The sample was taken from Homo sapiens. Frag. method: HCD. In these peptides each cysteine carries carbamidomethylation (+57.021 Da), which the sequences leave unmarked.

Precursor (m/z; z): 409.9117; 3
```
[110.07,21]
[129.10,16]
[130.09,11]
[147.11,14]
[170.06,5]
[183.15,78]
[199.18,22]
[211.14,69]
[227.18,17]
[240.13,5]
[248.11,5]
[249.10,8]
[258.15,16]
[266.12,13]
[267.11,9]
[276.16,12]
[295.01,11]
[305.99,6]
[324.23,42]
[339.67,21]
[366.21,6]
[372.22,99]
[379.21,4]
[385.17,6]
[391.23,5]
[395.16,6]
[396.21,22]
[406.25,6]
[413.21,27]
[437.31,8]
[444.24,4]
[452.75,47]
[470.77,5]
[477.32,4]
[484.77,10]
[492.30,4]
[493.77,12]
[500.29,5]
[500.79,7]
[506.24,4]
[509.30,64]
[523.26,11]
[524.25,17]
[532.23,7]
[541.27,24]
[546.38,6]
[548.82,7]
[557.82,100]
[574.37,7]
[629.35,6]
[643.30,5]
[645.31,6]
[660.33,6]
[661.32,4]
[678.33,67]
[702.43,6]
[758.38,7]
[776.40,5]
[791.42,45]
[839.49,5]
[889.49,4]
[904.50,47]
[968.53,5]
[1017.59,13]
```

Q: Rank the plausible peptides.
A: LPLLIHQHEK [99%]

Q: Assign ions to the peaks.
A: 557.82 is y_9²⁺, 372.22 is y_9³⁺, 183.15 is a_2, 211.14 is b_2, 678.33 is y_5, 509.30 is y_8²⁺, 452.75 is y_7²⁺, 904.50 is y_7, 791.42 is y_6, 324.23 is b_3, 413.21 is y_3, 541.27 is y_4, 396.21 is y_6²⁺, 199.18 is LL-CO internal, 339.67 is y_5²⁺, 110.07 is Imm-H, 524.25 is y_4-NH3, 227.18 is LL internal, 129.10 is y_1-H2O, 258.15 is y_2-H2O, 147.11 is y_1, 266.12 is HQ internal, 1017.59 is y_8, 276.16 is y_2, 130.09 is y_1-NH3, 523.26 is y_4-H2O, 267.11 is HE internal, 437.31 is b_4, 249.10 is HE-H2O internal, 548.82 is y_9-H2O²⁺, 574.37 is PLLIH internal, 532.23 is HQHE internal, 660.33 is y_5-H2O, 702.43 is PLLIHQ internal, 395.16 is QHE internal, 500.29 is y_8-H2O²⁺, 444.24 is y_7-NH3²⁺, 379.21 is IHQ internal, 477.32 is LLIH internal, 492.30 is LIHQ internal